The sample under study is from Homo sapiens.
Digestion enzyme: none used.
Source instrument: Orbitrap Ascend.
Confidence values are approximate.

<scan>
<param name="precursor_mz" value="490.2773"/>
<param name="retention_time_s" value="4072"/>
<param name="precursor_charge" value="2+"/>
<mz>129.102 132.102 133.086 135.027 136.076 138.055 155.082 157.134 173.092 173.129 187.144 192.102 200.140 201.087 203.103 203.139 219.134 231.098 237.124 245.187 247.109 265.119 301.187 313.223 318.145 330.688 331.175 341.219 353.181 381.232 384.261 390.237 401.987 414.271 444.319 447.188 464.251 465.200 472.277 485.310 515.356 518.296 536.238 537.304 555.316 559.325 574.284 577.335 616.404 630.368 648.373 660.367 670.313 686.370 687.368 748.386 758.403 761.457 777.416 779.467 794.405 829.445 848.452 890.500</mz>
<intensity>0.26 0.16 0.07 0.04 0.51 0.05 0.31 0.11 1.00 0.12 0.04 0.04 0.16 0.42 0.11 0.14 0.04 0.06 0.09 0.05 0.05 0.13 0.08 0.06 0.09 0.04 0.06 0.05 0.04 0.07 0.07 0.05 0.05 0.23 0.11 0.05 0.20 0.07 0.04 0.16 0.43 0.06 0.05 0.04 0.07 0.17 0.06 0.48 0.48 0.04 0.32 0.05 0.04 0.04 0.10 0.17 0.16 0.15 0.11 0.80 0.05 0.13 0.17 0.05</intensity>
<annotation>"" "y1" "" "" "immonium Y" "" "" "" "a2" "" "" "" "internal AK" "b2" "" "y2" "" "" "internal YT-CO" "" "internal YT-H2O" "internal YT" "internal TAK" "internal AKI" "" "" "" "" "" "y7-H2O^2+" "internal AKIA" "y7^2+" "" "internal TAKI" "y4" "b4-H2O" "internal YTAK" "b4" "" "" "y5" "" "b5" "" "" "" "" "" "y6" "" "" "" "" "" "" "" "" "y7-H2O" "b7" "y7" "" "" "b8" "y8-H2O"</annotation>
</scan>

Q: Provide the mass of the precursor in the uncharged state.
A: Using (m/z − 1.00728) × 2, the mass is 978.540 Da.

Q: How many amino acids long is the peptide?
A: 9 amino acid residues.

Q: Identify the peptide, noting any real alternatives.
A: AEYTAKIAL
Assignment confidence: 99%